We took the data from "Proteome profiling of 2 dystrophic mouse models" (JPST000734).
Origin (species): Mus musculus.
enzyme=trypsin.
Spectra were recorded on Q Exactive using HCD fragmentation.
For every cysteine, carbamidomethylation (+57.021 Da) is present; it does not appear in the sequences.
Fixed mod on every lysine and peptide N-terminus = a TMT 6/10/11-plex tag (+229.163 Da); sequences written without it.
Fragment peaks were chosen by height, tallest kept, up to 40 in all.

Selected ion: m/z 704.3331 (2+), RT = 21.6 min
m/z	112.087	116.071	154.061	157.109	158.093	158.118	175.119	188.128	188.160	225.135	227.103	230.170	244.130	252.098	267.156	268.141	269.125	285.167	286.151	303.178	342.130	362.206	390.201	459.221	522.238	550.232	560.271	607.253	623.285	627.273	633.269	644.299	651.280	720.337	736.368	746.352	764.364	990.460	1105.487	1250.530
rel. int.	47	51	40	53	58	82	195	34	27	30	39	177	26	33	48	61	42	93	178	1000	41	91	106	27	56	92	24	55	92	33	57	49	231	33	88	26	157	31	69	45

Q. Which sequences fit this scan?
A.
#1 CCTLPEDQR | 99%

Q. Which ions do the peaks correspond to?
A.
* 175.119 = y1 +R
* 303.178 = y2 +Q
* 644.299 = y5 +PED
* 390.201 = b1 +C
* 550.232 = b2 +C
* 651.280 = b3 +T
* 764.364 = b4 +L
* 990.460 = b6 +PE
* 1105.487 = b7 +D
* 157.109 = y1-H2O
* 158.093 = y1-NH3
* 285.167 = y2-H2O
* 286.151 = y2-NH3
* 627.273 = y5-NH3
* 633.269 = b3-H2O
* 746.352 = b4-H2O
* 362.206 = a1
* 522.238 = a2
* 623.285 = a3
* 736.368 = a4
* 227.103 = PE internal
* 342.130 = PED internal
* 112.087 = Imm-R-NH3
* 230.170 = whole tag

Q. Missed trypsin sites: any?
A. None were missed.

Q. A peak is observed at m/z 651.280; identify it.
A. m/z 651.280 is labelled b3, which refers to the first 3 residues (CCT), charge 1+.